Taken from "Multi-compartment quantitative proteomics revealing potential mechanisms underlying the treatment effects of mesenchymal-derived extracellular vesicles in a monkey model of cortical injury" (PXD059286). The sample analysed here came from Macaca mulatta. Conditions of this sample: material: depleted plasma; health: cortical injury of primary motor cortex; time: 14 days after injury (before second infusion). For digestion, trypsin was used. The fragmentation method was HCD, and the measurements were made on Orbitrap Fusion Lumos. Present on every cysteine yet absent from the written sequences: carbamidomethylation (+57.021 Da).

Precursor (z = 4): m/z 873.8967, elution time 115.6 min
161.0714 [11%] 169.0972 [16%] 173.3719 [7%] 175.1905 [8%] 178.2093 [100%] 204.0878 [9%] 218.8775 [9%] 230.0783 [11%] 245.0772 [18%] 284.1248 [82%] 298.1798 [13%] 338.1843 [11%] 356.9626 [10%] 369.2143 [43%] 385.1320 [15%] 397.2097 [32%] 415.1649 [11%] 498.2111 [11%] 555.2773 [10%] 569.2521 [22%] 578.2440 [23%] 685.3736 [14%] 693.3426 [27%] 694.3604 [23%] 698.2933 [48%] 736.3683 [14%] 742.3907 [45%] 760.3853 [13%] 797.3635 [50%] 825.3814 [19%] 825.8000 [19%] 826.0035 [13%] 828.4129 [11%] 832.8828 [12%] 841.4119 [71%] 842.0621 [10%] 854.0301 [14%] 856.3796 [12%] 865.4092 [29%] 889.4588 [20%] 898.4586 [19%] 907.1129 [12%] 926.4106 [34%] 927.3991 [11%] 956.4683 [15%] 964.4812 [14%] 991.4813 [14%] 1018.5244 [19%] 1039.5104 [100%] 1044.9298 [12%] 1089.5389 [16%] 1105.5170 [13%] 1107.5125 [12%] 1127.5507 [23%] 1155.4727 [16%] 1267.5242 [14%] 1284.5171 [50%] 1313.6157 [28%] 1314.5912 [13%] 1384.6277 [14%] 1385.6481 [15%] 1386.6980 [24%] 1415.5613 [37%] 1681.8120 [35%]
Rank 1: SHCLAEVENDEMPADLPSLAADYVESKDVCK
P(correct): 0.99
Modified residues: only the fixed ones
Monoisotopic mass: 3491.5531 Da
Share of listed intensity explained: 61%
Bond coverage: 16 of 30
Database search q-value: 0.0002
Measured neutral mass: 3491.558 Da
Explained peaks:
| m/z | ion |
|---|---|
| 169.0972 | internal PA |
| 230.0783 | internal ND |
| 245.0772 | internal DE |
| 284.1248 | internal PAD |
| 298.1798 | internal LPS |
| 369.2143 | internal PSLA |
| 385.1320 | b3 |
| 397.2097 | internal PADL |
| 415.1649 | internal MPAD |
| 498.2111 | b4 |
| 555.2773 | y9-H2O 2+ |
| 569.2521 | b5 |
| 578.2440 | b10 2+ |
| 693.3426 | y19 3+ |
| 698.2933 | b6 |
| 736.3683 | y6 |
| 797.3635 | b7 |
| 841.4119 | y15 2+ |
| 865.4092 | y7 |
| 926.4106 | b8 |
| 964.4812 | y8 |
| 1039.5104 | y19 2+ |
| 1127.5507 | y9 |
| 1155.4727 | b10 |
| 1284.5171 | b11 |
| 1313.6157 | y11 |
| 1314.5912 | b24 2+ |
| 1384.6277 | y12 |
| 1415.5613 | b12 |
| 1681.8120 | y15 |